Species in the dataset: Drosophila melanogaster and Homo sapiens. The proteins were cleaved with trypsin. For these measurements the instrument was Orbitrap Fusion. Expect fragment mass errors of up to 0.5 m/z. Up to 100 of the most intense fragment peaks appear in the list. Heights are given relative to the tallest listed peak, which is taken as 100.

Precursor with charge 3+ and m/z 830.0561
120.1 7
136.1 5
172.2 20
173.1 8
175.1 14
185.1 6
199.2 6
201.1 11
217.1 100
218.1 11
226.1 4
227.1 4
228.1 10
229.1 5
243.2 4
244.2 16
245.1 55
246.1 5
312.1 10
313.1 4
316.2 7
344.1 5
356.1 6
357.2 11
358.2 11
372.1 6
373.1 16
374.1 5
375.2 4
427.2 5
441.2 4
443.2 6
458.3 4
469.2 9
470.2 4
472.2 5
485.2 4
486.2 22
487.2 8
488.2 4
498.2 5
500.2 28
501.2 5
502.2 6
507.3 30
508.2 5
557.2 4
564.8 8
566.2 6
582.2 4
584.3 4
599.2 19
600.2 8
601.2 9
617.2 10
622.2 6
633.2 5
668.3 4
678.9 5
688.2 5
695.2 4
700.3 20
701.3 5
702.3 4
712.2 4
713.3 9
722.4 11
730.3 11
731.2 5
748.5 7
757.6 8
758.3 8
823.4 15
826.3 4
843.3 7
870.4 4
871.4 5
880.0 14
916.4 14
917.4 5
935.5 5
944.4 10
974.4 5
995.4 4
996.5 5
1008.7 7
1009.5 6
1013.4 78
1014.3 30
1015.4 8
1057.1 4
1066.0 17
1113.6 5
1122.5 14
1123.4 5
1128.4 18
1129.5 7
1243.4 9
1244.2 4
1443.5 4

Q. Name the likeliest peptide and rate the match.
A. MIINEELMASLDDPSETVGMHR
Match probability: 0.99

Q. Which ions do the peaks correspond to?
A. a2 at 217.1; y9 at 1013.4; b2 at 245.1; y9^2+ at 507.3; y9 iso1 at 1014.3; y4 at 500.2; y6 at 700.3; y5 at 599.2; y10 at 1128.4; y19^2+ at 1066.0; y15^2+ at 823.4; y20^2+ at 1122.5; y1 at 175.1; y8 at 916.4; y16^2+ at 880.0; b6 at 730.3; y13^2+ at 722.4; y2 at 312.1; y17^2+ at 944.4; y11 at 1243.4; b5 at 601.2; b6-17 or y13-18^2+ at 713.3; y10^2+ at 564.8; y5 iso1 at 600.2; b7 at 843.3; y10 iso1 at 1129.5; y3 at 443.2; y11^2+ at 622.2; y6 iso1 at 701.3; y12^2+ at 678.9; y4 iso1 at 501.2; b6 iso1 at 731.2; y8 iso1 at 917.4; b8 at 974.4; b4 at 472.2; b2-18 at 227.1; b5-17 at 584.3; y11 iso1 at 1244.2; b7-17 at 826.3; y13 at 1443.5